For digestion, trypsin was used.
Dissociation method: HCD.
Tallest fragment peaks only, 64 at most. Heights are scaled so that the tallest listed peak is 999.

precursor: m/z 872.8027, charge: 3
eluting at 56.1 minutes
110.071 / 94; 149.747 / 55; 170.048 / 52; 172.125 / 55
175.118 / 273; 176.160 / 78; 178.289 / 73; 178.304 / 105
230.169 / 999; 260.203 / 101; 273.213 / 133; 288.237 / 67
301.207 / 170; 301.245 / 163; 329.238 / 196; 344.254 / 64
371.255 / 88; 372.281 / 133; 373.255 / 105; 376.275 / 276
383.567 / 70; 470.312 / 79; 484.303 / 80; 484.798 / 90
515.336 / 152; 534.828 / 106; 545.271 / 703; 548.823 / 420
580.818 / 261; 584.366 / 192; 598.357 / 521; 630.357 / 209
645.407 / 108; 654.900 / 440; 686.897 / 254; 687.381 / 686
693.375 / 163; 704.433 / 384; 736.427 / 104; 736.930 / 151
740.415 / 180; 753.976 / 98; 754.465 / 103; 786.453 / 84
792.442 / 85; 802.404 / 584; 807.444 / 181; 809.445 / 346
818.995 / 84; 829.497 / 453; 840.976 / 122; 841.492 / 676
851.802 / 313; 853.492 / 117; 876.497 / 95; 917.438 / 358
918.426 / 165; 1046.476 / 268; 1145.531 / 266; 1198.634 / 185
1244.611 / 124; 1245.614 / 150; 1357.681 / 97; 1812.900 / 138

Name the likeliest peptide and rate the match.
(+229.16)-M(+15.99)AK(+229.16)PEEVLVVEN(+0.98)DQGEVVR [secure]

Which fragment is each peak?
175.12 -> y1, 230.17 -> cleaved tag, 373.26 -> y3, 580.82 -> b6 2+, 630.36 -> b7 2+, 686.90 -> b8 2+, 687.38 -> y6, 736.43 -> b9 2+, 736.93 -> b9 2+ isotope, 802.40 -> y7, 841.49 -> b11-H2O 2+, 917.44 -> y8, 1046.48 -> y9, 1145.53 -> y10, 1244.61 -> y11, 1245.61 -> y11 isotope, 1357.68 -> y12